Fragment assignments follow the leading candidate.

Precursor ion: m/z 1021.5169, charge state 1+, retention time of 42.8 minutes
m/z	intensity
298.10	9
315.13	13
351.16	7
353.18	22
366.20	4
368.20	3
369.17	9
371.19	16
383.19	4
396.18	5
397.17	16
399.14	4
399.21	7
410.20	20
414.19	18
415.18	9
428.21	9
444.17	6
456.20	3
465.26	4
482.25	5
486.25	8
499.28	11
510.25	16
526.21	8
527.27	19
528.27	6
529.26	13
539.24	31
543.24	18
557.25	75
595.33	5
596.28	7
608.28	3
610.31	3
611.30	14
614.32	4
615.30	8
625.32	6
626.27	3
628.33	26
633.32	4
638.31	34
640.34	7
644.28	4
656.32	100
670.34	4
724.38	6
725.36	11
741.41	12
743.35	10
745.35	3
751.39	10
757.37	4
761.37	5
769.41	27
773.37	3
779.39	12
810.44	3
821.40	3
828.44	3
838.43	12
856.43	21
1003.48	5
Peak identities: {"y3 +LSF": 366.20, "y7": 779.39, "b3 +EIQ": 371.19, "b4 +G": 428.21, "b5 +E": 557.25, "b6 +V": 656.32, "b7 +L": 769.41, "b8 +S": 856.43, "y6-H2O": 633.32, "y7-H2O": 761.37, "b4-H2O": 410.20, "b5-H2O": 539.24, "b6-H2O": 638.31, "b7-H2O": 751.39, "b8-H2O": 838.43, "a5": 529.26, "a6": 628.33, "a7": 741.41, "a8": 828.44, "int(QGE)": 315.13, "int(GEVL)": 399.21, "int(QGEV)": 414.19}
Candidate: EIQGEVLSF
Estimated probability: 0.99
Also possible: none close
Elemental formula: C46H72N10O16; Species: Homo sapiens; Measured neutral mass: 1020.510 Da

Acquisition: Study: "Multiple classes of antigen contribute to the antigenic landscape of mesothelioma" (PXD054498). Sample: Homo sapiens. Experimental condition: material: pleural effusion cells; clinical group: epithelioid malignant pleural mesothelioma; extract: HLA class I peptides (W6/32 immunoprecipitation). Keep in mind that nobody digested this sample with a protease before measuring it. What were the spectra measured on? Bruker Daltonics timsTOF series.